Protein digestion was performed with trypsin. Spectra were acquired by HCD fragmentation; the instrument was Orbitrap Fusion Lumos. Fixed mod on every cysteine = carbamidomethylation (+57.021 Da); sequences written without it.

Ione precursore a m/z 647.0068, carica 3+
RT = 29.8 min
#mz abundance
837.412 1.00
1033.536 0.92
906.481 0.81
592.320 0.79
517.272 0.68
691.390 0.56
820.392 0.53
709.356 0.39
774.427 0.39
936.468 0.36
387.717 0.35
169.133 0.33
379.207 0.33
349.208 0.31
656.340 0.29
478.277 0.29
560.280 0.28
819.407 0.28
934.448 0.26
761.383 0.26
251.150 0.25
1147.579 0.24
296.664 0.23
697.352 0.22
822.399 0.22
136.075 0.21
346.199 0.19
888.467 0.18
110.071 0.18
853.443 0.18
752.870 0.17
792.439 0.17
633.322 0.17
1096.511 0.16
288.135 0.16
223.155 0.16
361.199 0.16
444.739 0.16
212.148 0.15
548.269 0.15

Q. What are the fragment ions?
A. H immonium (110.071) | y2 (212.148) | a2 (223.155) | b2 (251.150) | b5 2+ (296.664) | b6 2+ (346.199) | y3 (349.208) | b3-H2O (361.199) | b3 (379.207) | b7-H2O 2+ (387.717) | b8-H2O 2+ (444.739) | b4 (478.277) | y9 2+ (517.272) | b5 (592.320) | b6 (691.390) | y6 (709.356) | b7-H2O (774.427) | b7 (792.439) | y7-H2O (819.407) | y7-NH3 (820.392) | y7 (837.412) | b8-H2O (888.467) | b8 (906.481) | y9 (1033.536) | y10 (1147.579)

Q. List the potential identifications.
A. HLQVNVTNPVQCSLHGK(+8.01) (confidence 0.99)

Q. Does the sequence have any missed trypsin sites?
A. It has none.

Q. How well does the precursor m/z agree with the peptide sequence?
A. Theoretical m/z 647.0068; mass error 0.0 ppm.